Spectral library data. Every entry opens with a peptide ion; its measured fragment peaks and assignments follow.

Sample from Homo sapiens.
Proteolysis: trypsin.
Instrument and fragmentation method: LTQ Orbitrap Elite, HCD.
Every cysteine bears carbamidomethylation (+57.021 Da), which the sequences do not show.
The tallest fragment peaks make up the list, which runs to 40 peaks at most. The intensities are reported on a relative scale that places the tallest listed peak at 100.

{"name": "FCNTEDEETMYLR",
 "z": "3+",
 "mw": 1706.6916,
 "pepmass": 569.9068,
 "m_z": [1038.464, 923.430, 902.486, 812.399, 794.390, 773.444, 767.265, 683.357, 660.364, 582.308, 523.196, 505.182, 460.168, 451.267, 434.242, 422.150, 308.107, 288.203, 277.119, 275.081, 271.177, 259.092, 249.160, 245.077, 242.150, 241.082, 233.096, 217.081, 216.098, 213.087, 205.101, 175.119, 165.103, 157.097, 147.113, 136.076, 131.118, 130.050, 129.102, 120.081],
 "i": [8, 10, 20, 31, 20, 8, 12, 90, 9, 74, 15, 11, 9, 100, 9, 11, 37, 34, 18, 10, 13, 9, 10, 23, 13, 14, 9, 15, 17, 10, 13, 60, 33, 13, 8, 29, 9, 11, 10, 76],
 "ann": ["y8-H2O", "y7-H2O", "", "y6", "y6-H2O", "", "b6", "y5", "", "y4", "b4", "b4-H2O", "int(NTED)", "y3", "y3-NH3", "b3", "b2", "y2", "", "int(CN)", "y2-NH3", "int(EE)", "", "int(ED)", "", "int(EE-H2O)", "int(TM)", "int(ED-CO)", "int(NT)", "", "int(TM-CO)", "y1", "", "", "", "imm Y", "", "", "", "imm F"]}
Est. probability: 99%